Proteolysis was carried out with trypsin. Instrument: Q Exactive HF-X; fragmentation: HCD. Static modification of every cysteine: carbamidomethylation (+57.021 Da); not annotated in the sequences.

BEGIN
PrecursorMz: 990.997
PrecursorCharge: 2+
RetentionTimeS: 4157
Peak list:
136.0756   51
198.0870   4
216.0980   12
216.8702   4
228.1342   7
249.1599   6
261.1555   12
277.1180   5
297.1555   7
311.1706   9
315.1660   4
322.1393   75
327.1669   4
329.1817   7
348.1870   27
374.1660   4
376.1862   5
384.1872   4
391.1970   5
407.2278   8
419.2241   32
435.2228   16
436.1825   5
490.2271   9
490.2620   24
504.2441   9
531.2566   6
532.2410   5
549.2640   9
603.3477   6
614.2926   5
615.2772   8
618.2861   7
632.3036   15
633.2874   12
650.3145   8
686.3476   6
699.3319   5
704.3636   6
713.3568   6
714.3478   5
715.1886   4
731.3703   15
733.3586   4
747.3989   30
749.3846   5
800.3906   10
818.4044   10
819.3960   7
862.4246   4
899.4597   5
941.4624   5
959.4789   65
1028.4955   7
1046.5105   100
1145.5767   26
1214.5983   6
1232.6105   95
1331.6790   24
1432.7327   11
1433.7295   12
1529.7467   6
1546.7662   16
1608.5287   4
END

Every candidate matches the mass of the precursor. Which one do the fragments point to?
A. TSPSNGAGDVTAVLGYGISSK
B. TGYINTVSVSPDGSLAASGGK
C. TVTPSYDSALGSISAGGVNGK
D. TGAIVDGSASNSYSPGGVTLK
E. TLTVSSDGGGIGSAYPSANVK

B

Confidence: 99%
Labelled peaks: {"136.0756": "Y immonium", "198.0870": "NT-H2O internal", "216.0980": "NT internal", "228.1342": "IN internal", "261.1555": "y3", "297.1555": "NTV-H2O internal", "311.1706": "INT-H2O internal", "315.1660": "NTV internal", "322.1393": "b3", "329.1817": "INT internal", "348.1870": "y4", "391.1970": "YIN internal", "407.2278": "a4", "419.2241": "y5", "435.2228": "b4", "490.2620": "y6", "531.2566": "b5-H2O", "532.2410": "b5-NH3", "549.2640": "b5", "603.3477": "y7", "632.3036": "b6-H2O", "633.2874": "b6-NH3", "650.3145": "b6", "731.3703": "b7-H2O", "747.3989": "y9", "749.3846": "b7", "818.4044": "b8-H2O", "862.4246": "y10", "941.4624": "y11-H2O", "959.4789": "y11", "1028.4955": "y12-H2O", "1046.5105": "y12", "1145.5767": "y13", "1214.5983": "y14-H2O", "1232.6105": "y14", "1331.6790": "y15", "1432.7327": "y16", "1433.7295": "y16 M+1", "1529.7467": "y17-NH3", "1546.7662": "y17"}